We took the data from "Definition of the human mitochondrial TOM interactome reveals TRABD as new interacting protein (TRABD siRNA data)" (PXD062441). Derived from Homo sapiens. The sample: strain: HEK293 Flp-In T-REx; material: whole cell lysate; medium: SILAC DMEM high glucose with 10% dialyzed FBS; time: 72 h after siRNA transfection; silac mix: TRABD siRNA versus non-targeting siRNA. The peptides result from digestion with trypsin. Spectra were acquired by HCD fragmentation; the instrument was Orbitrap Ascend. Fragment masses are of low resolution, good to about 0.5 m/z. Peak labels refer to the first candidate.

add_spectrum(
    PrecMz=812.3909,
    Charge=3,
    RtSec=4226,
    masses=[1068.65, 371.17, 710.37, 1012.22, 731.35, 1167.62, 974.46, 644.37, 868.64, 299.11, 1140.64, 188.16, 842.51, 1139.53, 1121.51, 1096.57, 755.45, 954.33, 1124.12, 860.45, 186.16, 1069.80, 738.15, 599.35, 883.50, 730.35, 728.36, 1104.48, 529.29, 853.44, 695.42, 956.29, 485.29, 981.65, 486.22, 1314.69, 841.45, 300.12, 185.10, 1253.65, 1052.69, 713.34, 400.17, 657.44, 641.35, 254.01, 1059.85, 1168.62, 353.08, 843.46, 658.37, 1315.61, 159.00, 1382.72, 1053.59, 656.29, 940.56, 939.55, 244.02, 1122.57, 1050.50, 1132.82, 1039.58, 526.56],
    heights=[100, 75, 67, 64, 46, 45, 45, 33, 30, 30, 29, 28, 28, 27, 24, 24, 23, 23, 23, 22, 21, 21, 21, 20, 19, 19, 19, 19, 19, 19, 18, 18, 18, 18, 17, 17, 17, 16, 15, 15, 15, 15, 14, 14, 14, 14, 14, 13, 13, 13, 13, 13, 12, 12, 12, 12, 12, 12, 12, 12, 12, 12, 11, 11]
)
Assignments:
185.10 → y1
371.17 → y2
644.37 → y5
731.35 → y6
860.45 → y7
974.46 → y8
1121.51 → y9
599.35 → b5
656.29 → b6
755.45 → b7
868.64 → b8
981.65 → b9
1096.57 → b10
1167.62 → b11
1314.69 → b12
713.34 → y6-H2O
1104.48 → y9-NH3
186.16 → a2 or y2^2
159.00 → immonium W
1122.57 → y9 M+1
1168.62 → b11 M+1
1315.61 → b12 M+1
Candidates, best first:
1. NVTFHGVLLDAFFNESSADWR[+10.0083]: 99%
PTMs: a heavy SILAC label on R21; Error: -3.0 ppm; Intensity explained: 38%; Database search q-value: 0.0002; Source protein: Fatty acid synthase (FASN, P49327); Organism: Homo sapiens